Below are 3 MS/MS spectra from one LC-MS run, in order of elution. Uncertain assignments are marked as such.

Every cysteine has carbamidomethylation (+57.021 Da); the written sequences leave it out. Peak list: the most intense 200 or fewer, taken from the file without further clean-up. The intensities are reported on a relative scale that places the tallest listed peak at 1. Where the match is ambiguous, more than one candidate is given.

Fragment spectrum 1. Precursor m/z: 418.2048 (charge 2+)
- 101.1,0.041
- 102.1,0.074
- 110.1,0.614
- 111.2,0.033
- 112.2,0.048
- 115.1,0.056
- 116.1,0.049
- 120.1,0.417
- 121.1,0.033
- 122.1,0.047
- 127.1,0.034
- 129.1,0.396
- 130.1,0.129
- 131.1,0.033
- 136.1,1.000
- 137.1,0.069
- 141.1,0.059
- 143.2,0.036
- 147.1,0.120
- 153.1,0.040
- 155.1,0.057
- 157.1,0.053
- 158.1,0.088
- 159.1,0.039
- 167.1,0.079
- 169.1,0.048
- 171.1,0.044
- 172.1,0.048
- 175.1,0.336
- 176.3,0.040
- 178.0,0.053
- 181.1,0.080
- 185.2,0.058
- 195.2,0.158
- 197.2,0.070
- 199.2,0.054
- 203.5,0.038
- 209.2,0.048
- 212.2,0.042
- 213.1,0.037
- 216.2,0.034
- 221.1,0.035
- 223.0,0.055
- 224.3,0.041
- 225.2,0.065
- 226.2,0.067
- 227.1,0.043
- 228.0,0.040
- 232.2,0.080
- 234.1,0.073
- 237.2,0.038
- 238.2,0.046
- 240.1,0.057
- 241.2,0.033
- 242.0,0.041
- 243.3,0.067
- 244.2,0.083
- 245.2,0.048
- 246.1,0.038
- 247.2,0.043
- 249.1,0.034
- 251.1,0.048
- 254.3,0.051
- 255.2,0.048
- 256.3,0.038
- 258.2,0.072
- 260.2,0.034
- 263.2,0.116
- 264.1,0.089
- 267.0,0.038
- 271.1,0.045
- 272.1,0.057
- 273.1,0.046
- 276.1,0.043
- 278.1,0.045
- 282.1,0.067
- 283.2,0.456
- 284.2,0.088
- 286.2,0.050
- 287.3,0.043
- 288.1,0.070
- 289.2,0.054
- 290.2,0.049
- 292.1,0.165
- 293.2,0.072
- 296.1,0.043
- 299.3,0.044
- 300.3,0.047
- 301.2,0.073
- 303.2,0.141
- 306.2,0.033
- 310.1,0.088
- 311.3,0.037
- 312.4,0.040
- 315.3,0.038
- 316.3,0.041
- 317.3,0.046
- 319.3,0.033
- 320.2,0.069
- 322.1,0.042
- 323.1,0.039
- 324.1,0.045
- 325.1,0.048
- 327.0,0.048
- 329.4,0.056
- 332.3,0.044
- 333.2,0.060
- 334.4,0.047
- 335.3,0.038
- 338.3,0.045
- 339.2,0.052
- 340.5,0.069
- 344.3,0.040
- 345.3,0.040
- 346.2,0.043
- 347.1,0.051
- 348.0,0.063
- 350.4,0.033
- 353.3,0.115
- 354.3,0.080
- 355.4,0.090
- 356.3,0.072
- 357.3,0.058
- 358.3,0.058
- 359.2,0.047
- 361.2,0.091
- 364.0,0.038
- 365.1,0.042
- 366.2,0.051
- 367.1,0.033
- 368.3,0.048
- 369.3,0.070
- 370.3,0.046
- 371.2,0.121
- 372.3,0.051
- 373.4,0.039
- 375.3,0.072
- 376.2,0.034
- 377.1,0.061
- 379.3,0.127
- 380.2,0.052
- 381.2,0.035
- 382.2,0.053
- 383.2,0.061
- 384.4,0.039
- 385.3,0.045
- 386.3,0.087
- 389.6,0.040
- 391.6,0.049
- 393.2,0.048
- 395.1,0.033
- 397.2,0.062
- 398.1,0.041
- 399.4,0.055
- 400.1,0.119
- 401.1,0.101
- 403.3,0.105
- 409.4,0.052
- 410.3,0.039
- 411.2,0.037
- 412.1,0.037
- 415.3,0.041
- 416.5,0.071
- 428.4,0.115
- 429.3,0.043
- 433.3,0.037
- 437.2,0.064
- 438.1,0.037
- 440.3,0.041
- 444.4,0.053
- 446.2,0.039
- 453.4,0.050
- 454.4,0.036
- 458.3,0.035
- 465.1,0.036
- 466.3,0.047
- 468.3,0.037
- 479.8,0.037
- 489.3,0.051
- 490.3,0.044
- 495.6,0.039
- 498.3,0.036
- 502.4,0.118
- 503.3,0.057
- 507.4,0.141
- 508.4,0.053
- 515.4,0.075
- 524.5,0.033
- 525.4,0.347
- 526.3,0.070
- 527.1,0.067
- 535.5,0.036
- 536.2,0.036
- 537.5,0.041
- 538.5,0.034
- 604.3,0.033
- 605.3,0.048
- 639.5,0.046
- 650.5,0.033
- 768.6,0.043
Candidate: no peptide assigned

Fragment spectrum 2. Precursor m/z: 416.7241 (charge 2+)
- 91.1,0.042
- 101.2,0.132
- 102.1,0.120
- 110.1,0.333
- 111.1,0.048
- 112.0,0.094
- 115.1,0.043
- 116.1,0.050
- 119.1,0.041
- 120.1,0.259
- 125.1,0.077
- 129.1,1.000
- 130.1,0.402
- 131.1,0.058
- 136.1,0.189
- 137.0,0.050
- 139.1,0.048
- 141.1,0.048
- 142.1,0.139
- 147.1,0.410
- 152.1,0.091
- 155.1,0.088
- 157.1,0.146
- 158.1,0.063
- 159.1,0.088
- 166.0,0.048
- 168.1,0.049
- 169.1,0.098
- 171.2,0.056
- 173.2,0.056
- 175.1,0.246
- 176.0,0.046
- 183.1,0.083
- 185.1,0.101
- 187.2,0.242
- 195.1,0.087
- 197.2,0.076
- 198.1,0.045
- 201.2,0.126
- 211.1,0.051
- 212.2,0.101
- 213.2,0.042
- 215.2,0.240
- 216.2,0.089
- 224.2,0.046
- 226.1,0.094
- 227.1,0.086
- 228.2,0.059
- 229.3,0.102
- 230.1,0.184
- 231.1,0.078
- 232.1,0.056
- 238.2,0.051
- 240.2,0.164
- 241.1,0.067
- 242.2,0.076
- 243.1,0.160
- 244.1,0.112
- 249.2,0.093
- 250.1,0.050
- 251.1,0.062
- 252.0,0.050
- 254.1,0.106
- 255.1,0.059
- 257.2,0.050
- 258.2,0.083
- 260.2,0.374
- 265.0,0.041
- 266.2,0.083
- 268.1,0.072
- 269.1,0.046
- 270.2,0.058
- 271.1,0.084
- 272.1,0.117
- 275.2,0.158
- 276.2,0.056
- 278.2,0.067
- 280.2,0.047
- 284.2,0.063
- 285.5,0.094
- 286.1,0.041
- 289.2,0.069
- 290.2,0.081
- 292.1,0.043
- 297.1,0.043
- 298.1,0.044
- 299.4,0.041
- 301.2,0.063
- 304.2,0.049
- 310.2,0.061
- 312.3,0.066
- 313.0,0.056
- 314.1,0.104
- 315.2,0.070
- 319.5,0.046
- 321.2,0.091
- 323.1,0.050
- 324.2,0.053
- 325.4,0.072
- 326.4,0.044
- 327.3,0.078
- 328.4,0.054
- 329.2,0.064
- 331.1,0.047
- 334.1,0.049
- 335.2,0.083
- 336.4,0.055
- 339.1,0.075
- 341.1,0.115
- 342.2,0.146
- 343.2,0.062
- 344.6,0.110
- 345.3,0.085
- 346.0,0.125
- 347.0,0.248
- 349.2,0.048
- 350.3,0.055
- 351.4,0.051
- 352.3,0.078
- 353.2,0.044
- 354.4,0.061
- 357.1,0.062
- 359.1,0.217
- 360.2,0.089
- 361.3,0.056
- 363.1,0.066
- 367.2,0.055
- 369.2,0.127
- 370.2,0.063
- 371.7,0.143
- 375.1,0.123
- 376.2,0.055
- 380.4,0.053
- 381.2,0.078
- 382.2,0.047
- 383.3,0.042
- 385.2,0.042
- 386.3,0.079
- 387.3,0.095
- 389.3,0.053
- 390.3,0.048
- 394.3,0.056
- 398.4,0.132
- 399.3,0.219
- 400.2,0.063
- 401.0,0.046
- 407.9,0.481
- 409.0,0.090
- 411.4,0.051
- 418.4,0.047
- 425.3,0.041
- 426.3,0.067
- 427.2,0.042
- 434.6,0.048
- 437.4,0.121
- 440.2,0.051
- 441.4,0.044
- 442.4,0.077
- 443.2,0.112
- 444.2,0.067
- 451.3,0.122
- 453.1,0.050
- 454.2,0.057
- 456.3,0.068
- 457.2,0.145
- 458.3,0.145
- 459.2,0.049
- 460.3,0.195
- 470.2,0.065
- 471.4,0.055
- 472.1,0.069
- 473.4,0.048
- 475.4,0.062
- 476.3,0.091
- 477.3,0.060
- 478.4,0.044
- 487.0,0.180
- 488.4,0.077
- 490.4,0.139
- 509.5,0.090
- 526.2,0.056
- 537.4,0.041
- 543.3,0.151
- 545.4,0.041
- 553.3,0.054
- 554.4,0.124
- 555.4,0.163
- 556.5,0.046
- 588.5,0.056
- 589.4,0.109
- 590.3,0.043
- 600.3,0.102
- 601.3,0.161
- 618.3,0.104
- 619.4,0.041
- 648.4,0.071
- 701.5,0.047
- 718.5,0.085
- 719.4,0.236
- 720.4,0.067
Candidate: LTQDDIK
Probability: 90%
Also possible: nothing close
PTMs: none
Source protein: tRNA (adenine(58)-N(1))-methyltransferase non-catalytic subunit TRM6 (Trmt6, Q8CE96)
Order taken from the database: none
Labelled peaks: 147.1 is y1 | 260.2 is y2 | 375.1 is y3 | 490.4 is y4 | 618.3 is y5 | 719.4 is y6 | 215.2 is b2 | 458.3 is b4 | 129.1 is y1-H2O | 187.2 is a2 | 407.9 is p-H2O 2+ | 459.2 is b4 isotope | 619.4 is y5 isotope | 720.4 is y6 isotope

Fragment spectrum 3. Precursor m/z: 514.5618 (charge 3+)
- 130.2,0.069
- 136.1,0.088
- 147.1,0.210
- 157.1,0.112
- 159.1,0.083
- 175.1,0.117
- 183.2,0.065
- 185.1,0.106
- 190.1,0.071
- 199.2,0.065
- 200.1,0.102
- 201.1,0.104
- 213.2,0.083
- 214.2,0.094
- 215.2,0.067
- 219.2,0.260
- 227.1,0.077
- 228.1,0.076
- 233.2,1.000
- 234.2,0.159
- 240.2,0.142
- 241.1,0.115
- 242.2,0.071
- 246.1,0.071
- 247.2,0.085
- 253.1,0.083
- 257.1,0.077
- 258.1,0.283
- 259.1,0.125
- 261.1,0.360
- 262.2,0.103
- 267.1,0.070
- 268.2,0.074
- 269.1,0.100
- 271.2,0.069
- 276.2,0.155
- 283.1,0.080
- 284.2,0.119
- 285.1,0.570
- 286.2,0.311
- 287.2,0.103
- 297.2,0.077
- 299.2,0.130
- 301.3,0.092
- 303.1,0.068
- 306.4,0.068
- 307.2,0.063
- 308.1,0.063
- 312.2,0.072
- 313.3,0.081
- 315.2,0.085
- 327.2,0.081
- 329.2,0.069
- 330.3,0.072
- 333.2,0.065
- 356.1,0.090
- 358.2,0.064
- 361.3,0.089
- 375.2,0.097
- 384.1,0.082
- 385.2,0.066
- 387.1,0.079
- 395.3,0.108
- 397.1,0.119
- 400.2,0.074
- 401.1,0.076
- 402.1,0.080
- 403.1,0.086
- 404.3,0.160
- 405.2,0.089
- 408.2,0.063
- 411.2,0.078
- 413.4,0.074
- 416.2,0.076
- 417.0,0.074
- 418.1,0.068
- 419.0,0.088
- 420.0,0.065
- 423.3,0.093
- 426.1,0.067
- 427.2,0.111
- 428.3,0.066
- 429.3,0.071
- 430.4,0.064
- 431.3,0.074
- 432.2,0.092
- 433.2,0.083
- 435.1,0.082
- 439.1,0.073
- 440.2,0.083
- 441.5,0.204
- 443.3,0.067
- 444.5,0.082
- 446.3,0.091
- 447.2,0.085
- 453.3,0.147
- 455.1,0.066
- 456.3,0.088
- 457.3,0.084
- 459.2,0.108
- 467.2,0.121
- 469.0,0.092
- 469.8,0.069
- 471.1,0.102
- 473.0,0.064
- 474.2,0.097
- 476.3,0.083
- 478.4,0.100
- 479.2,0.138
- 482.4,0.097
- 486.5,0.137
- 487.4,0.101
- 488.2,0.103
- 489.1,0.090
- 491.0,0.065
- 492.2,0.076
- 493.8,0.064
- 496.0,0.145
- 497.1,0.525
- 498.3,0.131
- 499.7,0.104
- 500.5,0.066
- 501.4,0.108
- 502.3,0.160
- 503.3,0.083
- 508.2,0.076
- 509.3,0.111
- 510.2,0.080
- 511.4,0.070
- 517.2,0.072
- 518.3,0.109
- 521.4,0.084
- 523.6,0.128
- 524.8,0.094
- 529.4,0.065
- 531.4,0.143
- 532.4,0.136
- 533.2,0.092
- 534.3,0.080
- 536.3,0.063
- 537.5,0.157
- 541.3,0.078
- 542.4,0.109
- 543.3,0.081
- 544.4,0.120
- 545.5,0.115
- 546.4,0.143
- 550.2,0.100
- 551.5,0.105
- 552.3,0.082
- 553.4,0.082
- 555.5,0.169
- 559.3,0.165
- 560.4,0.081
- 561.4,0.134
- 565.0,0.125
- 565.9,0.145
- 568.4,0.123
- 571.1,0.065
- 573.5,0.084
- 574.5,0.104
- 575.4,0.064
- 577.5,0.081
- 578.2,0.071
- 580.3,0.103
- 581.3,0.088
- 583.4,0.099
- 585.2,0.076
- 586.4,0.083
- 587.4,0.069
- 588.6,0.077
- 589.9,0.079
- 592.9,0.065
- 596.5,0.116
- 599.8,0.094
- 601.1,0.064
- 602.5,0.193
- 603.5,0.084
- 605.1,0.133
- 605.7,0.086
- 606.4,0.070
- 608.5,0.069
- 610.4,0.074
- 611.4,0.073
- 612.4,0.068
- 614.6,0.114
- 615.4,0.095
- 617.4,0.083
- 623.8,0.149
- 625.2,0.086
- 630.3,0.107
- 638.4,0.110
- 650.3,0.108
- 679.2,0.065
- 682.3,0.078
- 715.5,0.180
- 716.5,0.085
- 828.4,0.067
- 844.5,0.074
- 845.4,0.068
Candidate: no reliable match

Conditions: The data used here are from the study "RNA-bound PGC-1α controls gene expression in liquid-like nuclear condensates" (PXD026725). organism=Mus musculus. Protease: trypsin. Expect fragment mass errors of up to 0.5 m/z.